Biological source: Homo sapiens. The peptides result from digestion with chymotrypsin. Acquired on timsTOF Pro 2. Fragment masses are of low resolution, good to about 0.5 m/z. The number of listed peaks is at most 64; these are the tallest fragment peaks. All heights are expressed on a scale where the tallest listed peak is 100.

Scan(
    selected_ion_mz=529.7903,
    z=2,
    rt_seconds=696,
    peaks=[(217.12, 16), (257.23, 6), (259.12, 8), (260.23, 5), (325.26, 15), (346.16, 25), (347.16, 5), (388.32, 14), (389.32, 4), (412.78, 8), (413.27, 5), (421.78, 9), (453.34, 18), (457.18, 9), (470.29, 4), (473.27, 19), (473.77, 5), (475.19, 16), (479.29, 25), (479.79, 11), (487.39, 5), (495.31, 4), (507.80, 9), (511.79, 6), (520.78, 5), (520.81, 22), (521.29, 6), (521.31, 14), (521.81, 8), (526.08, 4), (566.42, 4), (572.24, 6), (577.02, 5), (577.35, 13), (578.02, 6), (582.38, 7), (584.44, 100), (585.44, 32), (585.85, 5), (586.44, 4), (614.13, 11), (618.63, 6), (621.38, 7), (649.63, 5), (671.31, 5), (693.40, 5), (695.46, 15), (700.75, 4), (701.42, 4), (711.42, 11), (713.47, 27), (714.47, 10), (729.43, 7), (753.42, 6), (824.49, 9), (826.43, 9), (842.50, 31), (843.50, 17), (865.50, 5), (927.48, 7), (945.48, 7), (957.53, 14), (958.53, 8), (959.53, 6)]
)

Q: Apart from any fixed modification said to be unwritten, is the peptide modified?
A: None to report.

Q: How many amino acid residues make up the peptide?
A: It contains 9 residues.

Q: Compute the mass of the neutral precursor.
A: First m/z − 1.00728, then × 2: 1057.566 Da.

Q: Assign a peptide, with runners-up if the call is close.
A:
1) TDEEPVKKL (99%)

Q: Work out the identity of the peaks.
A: b_2+ (217.12) | y_2+ (260.23) | b_3+ (346.16) | y_3+ (388.32) | y_3+ iso1 (389.32) | y_7++ (421.78) | b_4-H2O+ (457.18) | b_4+ (475.19) | y_8++ (479.29) | y_4+ (487.39) | parent-H2O++ (520.81) | y_5-H2O+ (566.42) | b_5+ (572.24) | y_5+ (584.44) | y_5+ iso1 (585.44) | b_6+ (671.31) | y_6-H2O+ (695.46) | y_6+ (713.47) | y_6+ iso1 (714.47) | y_7-H2O+ (824.49) | y_7+ (842.50) | y_7+ iso1 (843.50) | b_8+ (927.48) | y_8+ (957.53) | y_8+ iso1 (958.53)

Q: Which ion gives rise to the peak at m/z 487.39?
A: The peak at m/z 487.39 is y_4+: the last 4 residues (VKKL), charge 1+.

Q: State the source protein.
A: Heterogeneous nuclear ribonucleoprotein D-like (HNRNPDL, O14979), residues 282 to 290.

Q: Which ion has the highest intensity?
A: mz=584.44; ion=y_5+; description=the last 5 residues (PVKKL), charge 1+